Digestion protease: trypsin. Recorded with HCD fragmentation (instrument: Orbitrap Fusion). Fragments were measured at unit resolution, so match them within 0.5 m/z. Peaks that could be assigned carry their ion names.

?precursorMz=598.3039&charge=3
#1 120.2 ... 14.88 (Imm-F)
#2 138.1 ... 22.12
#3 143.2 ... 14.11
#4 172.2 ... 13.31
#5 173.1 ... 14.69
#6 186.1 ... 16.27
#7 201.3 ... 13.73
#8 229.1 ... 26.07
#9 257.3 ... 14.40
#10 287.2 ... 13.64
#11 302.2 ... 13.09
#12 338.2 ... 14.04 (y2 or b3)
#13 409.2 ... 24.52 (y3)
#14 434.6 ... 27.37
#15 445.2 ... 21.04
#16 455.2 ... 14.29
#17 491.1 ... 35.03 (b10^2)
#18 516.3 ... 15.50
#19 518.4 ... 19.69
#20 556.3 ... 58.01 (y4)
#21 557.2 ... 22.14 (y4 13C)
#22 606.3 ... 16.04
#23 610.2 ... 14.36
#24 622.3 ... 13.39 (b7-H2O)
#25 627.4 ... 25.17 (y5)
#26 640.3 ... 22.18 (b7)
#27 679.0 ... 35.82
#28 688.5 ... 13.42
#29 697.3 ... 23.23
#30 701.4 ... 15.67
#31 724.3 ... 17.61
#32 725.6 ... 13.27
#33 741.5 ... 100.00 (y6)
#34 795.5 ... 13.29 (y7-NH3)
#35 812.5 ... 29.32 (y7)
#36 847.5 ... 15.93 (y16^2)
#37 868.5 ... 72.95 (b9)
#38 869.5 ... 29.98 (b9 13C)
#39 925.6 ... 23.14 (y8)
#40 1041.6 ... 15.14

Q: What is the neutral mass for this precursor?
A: 1791.890 Da, the result of (m/z minus 1.00728) times 3.

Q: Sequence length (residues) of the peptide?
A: Residue count: 17.

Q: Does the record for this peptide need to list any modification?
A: No.

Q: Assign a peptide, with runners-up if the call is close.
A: VHTTGGSLDLANAFAYR
Est. probability: 99%
Also possible: none found